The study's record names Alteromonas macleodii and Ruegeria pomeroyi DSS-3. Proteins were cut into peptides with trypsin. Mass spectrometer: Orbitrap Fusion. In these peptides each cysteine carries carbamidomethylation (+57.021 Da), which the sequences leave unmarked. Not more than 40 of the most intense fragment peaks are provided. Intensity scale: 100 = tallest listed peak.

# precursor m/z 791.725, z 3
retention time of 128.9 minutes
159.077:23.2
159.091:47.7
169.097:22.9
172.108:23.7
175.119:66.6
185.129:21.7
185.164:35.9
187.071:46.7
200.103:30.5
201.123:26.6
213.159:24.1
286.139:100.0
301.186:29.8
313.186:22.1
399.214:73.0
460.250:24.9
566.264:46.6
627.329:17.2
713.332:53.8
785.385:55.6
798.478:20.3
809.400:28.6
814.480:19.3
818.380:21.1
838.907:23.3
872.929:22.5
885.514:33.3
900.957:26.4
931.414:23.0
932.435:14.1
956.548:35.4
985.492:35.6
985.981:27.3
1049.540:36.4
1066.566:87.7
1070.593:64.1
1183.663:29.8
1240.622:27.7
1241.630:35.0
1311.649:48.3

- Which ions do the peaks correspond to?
  - y1+ +R, 175.119
- y3+ +HS, 399.214
- y5+ +LD, 627.329
- y7+ +SA, 785.385
- y10+ +PAL, 1066.566
- y12+ +SS, 1240.622
- y13+ +A, 1311.649
- b2+ +QA, 200.103
- b3+ +I, 313.186
- b4+ +F, 460.250
- b7+ +DGW, 818.380
- y10-NH3+, 1049.540
- b8-H2O+, 931.414
- a2+, 172.108
- internal AS, 159.077
- internal PA, 169.097
- internal AI, 185.129
- internal LS, 201.123
- immonium W, 159.091
- y12+ iso1, 1241.630

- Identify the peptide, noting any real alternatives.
  QAIFDGWMIASSPALSALDHSR, probability 0.99

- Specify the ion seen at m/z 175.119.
  Ion: y1+. m/z: 175.119. Corresponds to the last residue (R), charge 1+.

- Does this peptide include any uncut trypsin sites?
  Zero missed sites.

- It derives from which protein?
  DUF2155 domain-containing protein (SPO1008, Q5LUP5, Ruegeria pomeroyi), residues 87 to 108.

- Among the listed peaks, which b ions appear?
  b2, b3, b4 and b7.